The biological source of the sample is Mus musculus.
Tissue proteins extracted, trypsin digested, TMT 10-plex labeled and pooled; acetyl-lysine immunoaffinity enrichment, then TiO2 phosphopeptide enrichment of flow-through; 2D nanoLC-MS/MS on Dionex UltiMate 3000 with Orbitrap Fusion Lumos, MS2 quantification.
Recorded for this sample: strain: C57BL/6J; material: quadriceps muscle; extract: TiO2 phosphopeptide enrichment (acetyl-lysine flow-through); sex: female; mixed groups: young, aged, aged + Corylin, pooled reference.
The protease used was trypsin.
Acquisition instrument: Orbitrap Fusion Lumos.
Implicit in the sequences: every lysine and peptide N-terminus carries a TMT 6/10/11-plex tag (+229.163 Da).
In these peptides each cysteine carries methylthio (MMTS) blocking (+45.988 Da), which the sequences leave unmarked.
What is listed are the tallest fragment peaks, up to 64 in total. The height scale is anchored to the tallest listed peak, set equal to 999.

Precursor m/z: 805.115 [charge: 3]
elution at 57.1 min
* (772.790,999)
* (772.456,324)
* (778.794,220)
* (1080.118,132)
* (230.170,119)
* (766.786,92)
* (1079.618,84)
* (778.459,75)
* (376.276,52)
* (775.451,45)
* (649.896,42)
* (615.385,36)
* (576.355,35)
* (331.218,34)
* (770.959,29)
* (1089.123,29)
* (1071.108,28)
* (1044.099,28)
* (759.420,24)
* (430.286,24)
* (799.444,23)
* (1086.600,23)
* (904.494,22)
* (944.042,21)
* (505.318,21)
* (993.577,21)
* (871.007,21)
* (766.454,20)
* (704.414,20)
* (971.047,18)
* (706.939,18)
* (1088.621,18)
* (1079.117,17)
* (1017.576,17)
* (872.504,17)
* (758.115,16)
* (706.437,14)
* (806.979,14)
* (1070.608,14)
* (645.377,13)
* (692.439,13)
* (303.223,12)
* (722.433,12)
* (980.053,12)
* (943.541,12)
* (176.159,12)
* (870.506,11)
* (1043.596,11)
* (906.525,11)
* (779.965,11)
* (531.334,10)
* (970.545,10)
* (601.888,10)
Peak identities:
mz,ion
230.170,intact tag
303.223,a1
331.218,b1
376.276,y1
430.286,b2
505.318,y2
531.334,b3
576.355,y3
615.385,b7(2+)
645.377,b4
649.896,b8-H3PO4(2+)
704.414,y4
706.437,b9-H3PO4(2+)
706.939,b9-H3PO4(2+) M+1
722.433,y9-H3PO4(2+)
759.420,b5
770.959,b10-H3PO4(2+)
772.456,parent-H3PO4(3+)
775.451,y5
799.444,parent-NH3(3+)
870.506,b12-H3PO4(2+)
871.007,b12-H3PO4(2+) M+1
872.504,b6
904.494,y6
943.541,y13-H3PO4(2+)
944.042,y13-H3PO4(2+) M+1
970.545,b14-H3PO4(2+)
971.047,b14-H3PO4(2+) M+1
1017.576,y7
1086.600,y8-H3PO4
Candidate: TVTNNLKS[Phospho]LEAQAEK (99%)
Molecular formula: C93[13C]12H181N23[15N]3O35P
Explained intensity: 36%
Bond coverage: 14 of 14
Source protein: Tropomyosin alpha-1 chain (Tpm1, P58771)
Neutral mass: 2412.323 Da